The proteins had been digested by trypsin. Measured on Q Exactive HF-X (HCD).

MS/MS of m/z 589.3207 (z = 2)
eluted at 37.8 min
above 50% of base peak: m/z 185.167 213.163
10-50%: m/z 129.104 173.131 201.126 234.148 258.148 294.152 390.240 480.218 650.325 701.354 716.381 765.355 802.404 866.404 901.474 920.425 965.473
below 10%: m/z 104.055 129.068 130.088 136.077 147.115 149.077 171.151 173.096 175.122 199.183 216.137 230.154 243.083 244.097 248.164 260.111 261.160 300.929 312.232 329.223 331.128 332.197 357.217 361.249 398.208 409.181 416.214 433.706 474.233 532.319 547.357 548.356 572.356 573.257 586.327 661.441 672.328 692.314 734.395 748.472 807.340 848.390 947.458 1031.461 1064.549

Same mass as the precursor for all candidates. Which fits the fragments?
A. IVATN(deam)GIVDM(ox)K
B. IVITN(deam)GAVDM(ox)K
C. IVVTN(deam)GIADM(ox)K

Chosen: C (IVVTN(deam)GIADM(ox)K). Matched ions (b and y): 6 for A, 6 for B and 12 for C.

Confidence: 99%
Peak annotations: y1 (147.12), y2 (294.15), y3 (409.18), y4 (480.22), y6 (650.33), y7 (765.36), y8 (866.40), y8²⁺ (433.71), y9 (965.47), y10 (1064.55), b2 (213.16), b3 (312.23), y1-H2O (129.10), y1-NH3 (130.09), y2-CH4SO (230.15), y6-CH4SO (586.33), y7-CH4SO (701.35), y8-CH4SO (802.40), y8-H2O (848.39), y9-CH4SO (901.47), y9-H2O (947.46), y9-H2O²⁺ (474.23), a2 (185.17), int VT-CO (173.13), int VT (201.13), imm. M (104.06)